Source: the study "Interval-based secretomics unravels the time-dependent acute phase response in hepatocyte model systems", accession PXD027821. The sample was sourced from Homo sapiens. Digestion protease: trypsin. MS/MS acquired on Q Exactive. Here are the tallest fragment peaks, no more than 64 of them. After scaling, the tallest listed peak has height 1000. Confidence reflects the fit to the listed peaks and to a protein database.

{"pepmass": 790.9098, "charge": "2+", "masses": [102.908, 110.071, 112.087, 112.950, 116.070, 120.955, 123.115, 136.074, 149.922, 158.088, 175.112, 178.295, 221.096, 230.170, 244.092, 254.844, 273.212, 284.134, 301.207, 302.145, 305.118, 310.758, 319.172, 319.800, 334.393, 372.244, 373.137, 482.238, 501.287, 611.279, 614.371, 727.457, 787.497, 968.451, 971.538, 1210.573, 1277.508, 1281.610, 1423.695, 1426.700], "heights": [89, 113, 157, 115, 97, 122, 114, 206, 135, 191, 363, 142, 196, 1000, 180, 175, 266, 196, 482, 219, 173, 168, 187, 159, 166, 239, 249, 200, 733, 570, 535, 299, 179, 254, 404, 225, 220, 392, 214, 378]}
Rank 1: (+229.16)-AAELLQDEYSGR (firm)
Modifications: a TMT 6/10/11-plex tag on the N-terminus; Chemical formula: C65[13C]4H110N17[15N]O24; Precursor mass error: +0.4 ppm; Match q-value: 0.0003; From protein: Protein misato homolog 1 (MSTO1, Q9BUK6); Position in protein: 245-256; Taxon: Homo sapiens; Measured neutral mass: 1579.805 Da
Ions assigned:
319.172,y3
482.238,y4
611.279,y5
301.207,b1
372.244,b2
501.287,b3
614.371,b4
727.457,b5
302.145,y3-17
273.212,a1
373.137,internal QDE
112.087,Imm-R-17
136.074,Imm-Y
230.170,whole tag